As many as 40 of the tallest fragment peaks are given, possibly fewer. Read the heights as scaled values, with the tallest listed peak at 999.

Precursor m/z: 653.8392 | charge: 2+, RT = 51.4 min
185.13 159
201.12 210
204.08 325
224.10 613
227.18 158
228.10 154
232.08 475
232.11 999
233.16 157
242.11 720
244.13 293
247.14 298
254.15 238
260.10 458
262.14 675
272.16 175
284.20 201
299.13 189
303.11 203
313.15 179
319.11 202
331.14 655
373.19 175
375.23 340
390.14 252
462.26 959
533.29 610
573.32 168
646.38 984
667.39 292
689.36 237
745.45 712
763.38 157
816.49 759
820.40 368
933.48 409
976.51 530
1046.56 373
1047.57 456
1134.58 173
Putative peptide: ATSAC[Carbamidomethyl]AVLASLDK [confident]
Chemical formula: C54H95N15O20S; Calculated monoisotopic mass: 1305.6599 Da; Precursor mass error: +3.1 ppm; Share of listed intensity explained: 61%; Protein: DUF4456 domain-containing protein (LMXM_20_1520, E9AUU1); Residues: 1038-1050; Protein's organism: Leishmania mexicana; Observed mass: 1305.664 Da; Stretches of unproven order: A1-T2, S3-A4, D12-K13
Labelled peaks: y6 646.38 | y4 462.26 | y8 816.49 | b3-H2O 242.11 | y7 745.45 | y2 262.14 | C[Carbamidomethyl]AV internal 331.14 | y5 533.29 | y9 976.51 | AC[Carbamidomethyl] internal 232.08 | y3 375.23 | AC[Carbamidomethyl]-CO internal 204.08 | y2-H2O 244.13 | SAC[Carbamidomethyl]A internal 390.14 | SL internal 201.12 | AC[Carbamidomethyl]A internal 303.11 | SAC[Carbamidomethyl] internal 319.11 | AVL internal 284.20 | b4-H2O 313.15 | y11 1134.58 | LA internal 185.13

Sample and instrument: The sample originates from Leishmania mexicana MHOM/GT/2001/U1103. Recorded for this sample: strain: MHOM/GT/2001/U1103 Cas9 T7; material: flagellar skeletons (axonemes) of promastigotes; genotype: parental (Cas9 T7); extract: detergent- and salt-insoluble flagellar skeleton fraction. The peptides come from proteins digested with trypsin. Fragment spectra were generated by HCD and measured on Q Exactive.